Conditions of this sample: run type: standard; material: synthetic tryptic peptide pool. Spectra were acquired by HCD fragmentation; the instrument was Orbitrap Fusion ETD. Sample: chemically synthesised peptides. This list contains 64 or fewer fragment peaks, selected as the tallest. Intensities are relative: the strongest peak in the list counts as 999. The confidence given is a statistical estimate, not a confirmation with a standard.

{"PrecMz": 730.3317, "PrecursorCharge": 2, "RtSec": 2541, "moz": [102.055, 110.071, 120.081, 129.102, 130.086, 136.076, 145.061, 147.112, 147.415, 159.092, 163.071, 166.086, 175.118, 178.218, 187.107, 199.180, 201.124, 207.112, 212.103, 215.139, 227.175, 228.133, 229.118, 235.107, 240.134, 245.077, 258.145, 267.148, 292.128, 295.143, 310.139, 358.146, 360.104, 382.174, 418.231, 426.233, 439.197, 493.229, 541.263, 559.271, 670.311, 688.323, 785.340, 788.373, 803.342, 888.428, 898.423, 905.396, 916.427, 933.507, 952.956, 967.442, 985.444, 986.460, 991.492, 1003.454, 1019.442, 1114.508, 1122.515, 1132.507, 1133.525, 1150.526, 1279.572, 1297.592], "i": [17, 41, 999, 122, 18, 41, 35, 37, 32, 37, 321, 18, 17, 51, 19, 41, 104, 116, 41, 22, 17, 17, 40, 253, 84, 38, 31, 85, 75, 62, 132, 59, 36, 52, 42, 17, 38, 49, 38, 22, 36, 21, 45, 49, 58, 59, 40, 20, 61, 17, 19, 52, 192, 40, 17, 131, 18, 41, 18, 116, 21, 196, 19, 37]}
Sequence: EKSVDEDLSFFSG, probability 0.99
Mods: none; Precursor mass error: -1.8 ppm; Bonds covered: 8 of 12; Specificity: one end was not made by the enzyme
Peak annotations:
102.055 a1
120.081 immonium F
145.061 y2-H2O
163.071 y2
187.107 internal SV
201.124 internal LS
207.112 internal SF-CO
229.118 internal DL
235.107 internal SF
240.134 b2-H2O
245.077 internal DE
258.145 b2
267.148 internal FF-CO
292.128 y3-H2O
295.143 internal FF
310.139 y3
360.104 internal DED
382.174 internal SFF
426.233 b4-H2O
439.197 y4-H2O
493.229 b9-H2O 2+
541.263 b5-H2O
559.271 b5
670.311 b6-H2O
688.323 b6
785.340 b7-H2O
803.342 b7
888.428 a8
898.423 b8-H2O
916.427 b8
985.444 b9-H2O
986.460 b9-H2O iso1
1003.454 b9
1132.507 b10-H2O
1133.525 b10-H2O iso1
1150.526 b10
1279.572 b11-H2O
1297.592 b11